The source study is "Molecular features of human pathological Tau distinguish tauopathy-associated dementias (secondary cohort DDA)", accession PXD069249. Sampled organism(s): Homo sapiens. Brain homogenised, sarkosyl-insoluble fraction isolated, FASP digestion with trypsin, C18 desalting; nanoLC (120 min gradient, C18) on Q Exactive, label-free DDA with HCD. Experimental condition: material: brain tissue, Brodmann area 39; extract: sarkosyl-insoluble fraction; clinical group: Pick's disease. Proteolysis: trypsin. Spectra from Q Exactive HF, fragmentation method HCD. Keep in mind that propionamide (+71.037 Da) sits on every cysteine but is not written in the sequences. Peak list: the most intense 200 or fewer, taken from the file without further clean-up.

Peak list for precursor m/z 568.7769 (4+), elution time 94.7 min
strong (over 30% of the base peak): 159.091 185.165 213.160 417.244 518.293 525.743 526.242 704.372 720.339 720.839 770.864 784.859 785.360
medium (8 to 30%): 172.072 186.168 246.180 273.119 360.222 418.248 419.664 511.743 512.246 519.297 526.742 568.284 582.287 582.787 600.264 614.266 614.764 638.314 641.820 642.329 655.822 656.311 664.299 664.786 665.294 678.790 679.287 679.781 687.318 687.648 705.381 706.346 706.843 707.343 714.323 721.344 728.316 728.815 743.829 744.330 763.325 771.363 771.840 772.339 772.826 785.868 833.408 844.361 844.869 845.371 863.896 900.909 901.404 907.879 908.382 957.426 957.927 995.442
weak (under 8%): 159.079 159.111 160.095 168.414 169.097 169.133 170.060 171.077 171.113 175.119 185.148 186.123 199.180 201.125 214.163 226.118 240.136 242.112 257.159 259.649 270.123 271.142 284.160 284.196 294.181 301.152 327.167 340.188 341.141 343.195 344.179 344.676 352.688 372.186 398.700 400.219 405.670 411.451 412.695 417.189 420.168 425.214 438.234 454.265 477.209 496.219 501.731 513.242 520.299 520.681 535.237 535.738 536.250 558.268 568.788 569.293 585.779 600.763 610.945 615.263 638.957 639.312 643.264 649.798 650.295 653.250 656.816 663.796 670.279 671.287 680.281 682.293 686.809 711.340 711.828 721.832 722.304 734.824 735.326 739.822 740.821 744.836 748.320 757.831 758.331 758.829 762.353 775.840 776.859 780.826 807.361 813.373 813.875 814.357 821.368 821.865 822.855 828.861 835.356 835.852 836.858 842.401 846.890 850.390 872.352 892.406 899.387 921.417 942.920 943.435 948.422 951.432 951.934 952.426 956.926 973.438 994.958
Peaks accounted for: y2 +VK = 246.180, y3 +N = 360.222, y4 +G = 417.244, y5 +T = 518.293, y5^2 = 259.649, y6 +W = 704.372, y6^2 = 352.688, y7 +E = 833.408, y12^2 = 743.829, y14^2 +SN = 844.361, y15^2 +L = 900.909, y16^2 +T = 951.432, y17^2 +S = 994.958, b2 +IV = 213.160, b3 +A = 284.196, y3-NH3 = 343.195, y4-NH3 = 400.219, y6-NH3^2 = 344.179, y12-H2O^2 = 734.824, y14-H2O^2 = 835.356, y16-NH3^2 = 942.920, b5-H2O = 454.265, a2 = 185.165, internal GNV = 271.142, internal TGN = 273.119, internal TGNV = 372.186, immonium W = 159.091, immonium W 13C = 160.095, a2 13C = 186.168, b2 13C = 214.163, y4 13C = 418.248, y5 13C = 519.297, y5 13C2 = 520.299, y6 13C = 705.381, y12-H2O^2 13C = 735.326, y12^2 13C = 744.330, y12^2 13C2 = 744.836, y14-H2O^2 13C = 835.852, y14^2 13C = 844.869, y14^2 13C2 = 845.371, y15^2 13C = 901.404, y16^2 13C = 951.934
Candidates, best first:
1. IVASTLSNPELFEEWTGNVK + a calcium ion in place of two protons (+37.947 Da) (site open) - strong, 90%
Protein's organism: Homo sapiens
Precursor neutral mass: 2271.078 Da